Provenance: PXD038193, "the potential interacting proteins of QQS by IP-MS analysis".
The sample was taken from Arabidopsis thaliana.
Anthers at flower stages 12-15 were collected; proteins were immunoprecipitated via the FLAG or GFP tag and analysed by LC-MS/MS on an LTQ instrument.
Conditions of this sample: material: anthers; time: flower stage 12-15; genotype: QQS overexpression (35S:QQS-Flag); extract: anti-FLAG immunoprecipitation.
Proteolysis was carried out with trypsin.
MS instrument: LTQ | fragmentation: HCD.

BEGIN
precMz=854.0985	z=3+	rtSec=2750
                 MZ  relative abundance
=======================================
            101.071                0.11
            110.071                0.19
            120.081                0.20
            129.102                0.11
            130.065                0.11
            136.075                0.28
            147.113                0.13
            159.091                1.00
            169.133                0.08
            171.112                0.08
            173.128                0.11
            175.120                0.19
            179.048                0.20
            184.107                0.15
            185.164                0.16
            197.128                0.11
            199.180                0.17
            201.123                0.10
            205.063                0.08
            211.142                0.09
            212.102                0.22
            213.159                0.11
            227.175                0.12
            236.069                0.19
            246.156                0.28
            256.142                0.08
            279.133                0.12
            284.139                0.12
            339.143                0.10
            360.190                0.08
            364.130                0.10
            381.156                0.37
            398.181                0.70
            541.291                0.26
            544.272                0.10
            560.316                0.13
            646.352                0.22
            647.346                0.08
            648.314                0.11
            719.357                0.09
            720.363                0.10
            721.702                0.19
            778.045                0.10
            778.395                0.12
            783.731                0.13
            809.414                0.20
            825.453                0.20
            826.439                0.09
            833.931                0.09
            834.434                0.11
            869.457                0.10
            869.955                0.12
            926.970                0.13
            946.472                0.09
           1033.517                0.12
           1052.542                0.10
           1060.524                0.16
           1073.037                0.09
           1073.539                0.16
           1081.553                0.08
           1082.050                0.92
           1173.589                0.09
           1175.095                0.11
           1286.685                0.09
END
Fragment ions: 175.120 (y1+ +R), 246.156 (y2+ +A), 646.352 (y6+), 809.414 (y7+ +Y), 946.472 (y8+ +H), 1060.524 (y9+ +N), 1173.589 (y10+ +L), 1286.685 (y11+ +L), 833.931 (y15++), 869.457 (y16++ +A), 926.970 (y17++ +D), 1033.517 (y19++ +NV), 1082.050 (y20++ +P), 721.702 (y20+++), 1175.095 (y21++ +W), 783.731 (y21+++), 212.102 (b2+ +NP), 398.181 (b3+ +W), 1073.037 (y20-H2O++), 1073.539 (y20-NH3++), 381.156 (b3-NH3+), 184.107 (a2+), 171.112 (internal GL), 185.164 (internal VL-CO), 199.180 (internal LL-CO), 213.159 (internal VL), 227.175 (internal LL), 256.142 (internal PW-CO), 284.139 (internal PW), 110.071 (imm H), 136.075 (imm Y), 159.091 (imm W), 834.434 (y15++ M+1), 869.955 (y16++ M+1)
Interpretation: NPWPNVDAHSGVLLNHYGLTEAR
Posterior probability: 99%
Modifications: none
Molecular formula: C114H170N34O34
Intensity explained: 67%
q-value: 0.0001
Measured neutral mass: 2559.274 Da